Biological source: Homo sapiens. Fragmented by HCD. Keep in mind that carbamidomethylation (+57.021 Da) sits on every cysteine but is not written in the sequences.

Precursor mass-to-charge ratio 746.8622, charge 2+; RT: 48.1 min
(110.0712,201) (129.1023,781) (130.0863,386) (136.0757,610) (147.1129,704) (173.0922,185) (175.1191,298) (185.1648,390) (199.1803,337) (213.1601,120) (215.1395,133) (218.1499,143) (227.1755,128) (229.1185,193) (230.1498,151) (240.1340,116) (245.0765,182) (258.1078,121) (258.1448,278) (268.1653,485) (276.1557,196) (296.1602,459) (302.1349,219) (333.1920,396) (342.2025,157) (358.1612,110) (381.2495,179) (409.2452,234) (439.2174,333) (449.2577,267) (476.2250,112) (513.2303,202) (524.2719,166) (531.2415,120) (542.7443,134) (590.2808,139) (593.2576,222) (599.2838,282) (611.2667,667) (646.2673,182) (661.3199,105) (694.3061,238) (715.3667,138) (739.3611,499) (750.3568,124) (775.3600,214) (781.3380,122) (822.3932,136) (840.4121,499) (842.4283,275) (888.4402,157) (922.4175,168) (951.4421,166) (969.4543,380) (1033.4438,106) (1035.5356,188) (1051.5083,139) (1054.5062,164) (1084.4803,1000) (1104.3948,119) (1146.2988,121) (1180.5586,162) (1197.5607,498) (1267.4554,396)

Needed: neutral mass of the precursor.
1491.710 Da, obtained as 2 × (m/z − 1.00728).

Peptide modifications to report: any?
Yes. The peptide carries the following: cyclisation to pyroglutamate on the N-terminus.

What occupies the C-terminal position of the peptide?
K (lysine).

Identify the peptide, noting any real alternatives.
(pyro)-QAILDETKGDYEK
Match probability: 99%

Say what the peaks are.
1084.4803 y9 | 129.1023 y1-18 | 147.1129 y1 | 611.2667 y5 | 136.0757 immonium Y | 739.3611 y6 | 840.4121 y7 | 1197.5607 y10 | 268.1653 a3 | 296.1602 b3 | 130.0863 y1-17 | 969.4543 y8 | 199.1803 internal-IL-28 | 439.2174 y3 | 599.2838 y10^2 | 258.1448 y2-18 | 409.2452 b4 | 593.2576 y5-18 | 276.1557 y2 | 229.1185 internal-LD | 245.0765 internal-DE | 381.2495 a4 | 951.4421 y8-18 | 524.2719 b5 | 1054.5062 b10 | 342.2025 internal-ILD | 230.1498 internal-TK | 590.2808 y10-18^2 | 822.3932 y7-18 | 542.7443 y9^2 | 227.1755 internal-IL | 476.2250 y8-18^2 | 358.1612 internal-LDE

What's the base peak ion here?
m/z 1084.4803 is due to y9, that is, the last 9 residues (DETKGDYEK), charge 1+.

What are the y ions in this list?
y1, y2, y3, y5, y6, y7, y8, y9 and y10.

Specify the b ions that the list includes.
b3, b4, b5 and b10.